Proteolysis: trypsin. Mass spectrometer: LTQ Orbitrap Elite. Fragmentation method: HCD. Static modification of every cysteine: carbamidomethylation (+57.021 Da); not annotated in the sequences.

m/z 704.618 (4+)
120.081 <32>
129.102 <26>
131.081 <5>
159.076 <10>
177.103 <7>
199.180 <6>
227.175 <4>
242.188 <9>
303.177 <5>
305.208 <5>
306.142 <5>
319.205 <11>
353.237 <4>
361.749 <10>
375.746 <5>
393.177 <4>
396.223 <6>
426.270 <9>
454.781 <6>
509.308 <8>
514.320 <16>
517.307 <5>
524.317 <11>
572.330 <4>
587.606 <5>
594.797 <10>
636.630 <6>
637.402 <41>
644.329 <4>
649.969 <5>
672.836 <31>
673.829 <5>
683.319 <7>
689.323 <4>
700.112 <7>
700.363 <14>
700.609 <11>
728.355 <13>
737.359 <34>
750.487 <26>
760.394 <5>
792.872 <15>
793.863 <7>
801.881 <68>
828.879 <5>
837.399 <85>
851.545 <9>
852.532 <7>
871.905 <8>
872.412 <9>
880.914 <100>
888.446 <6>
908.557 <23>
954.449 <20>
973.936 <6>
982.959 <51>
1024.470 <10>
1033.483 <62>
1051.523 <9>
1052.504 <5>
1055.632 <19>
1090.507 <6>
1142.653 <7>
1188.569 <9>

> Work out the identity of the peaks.
120.08  imm F
131.08  int. TG-CO
159.08  int. TG
199.18  int. LI-CO
227.18  int. LI
242.19  b2
303.18  y2
306.14  int. TGF
319.21  b6²⁺
375.75  b7²⁺
393.18  int. TGFS
396.22  int. GPQL
426.27  b8²⁺
454.78  b9²⁺
517.31  y4
524.32  b5
587.61  y15³⁺
594.80  y9²⁺
636.63  y16³⁺
637.40  b6
644.33  y10²⁺
672.84  y11²⁺
689.32  y18³⁺
700.11  precursor-H2O⁴⁺
700.36  precursor-NH3⁴⁺
700.61  precursor-NH3⁴⁺ iso1
728.36  y12-H2O²⁺
737.36  y12²⁺
750.49  b7
760.39  y6
792.87  y13-H2O²⁺
801.88  y13²⁺
828.88  y14-NH3²⁺
837.40  y14²⁺
851.55  b8
871.91  y15-H2O²⁺
872.41  y15-NH3²⁺
880.91  y15²⁺
888.45  y7
908.56  b9
954.45  y16²⁺
982.96  y17²⁺
1024.47  y18-H2O²⁺
1033.48  y18²⁺
1051.52  y8
1055.63  b10
1142.65  b11
1188.57  y9

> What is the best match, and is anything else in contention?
{"LKGPQLITGFSAEEGVHYQNETIQR": 0.99}

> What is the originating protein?
Pre-mRNA-splicing factor cwf28 (cwf28, O43031), residues 21 to 45.

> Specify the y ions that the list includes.
y2, y4, y6, y7, y8, y9, y10, y11, y12, y13, y14, y15, y16, y17 and y18.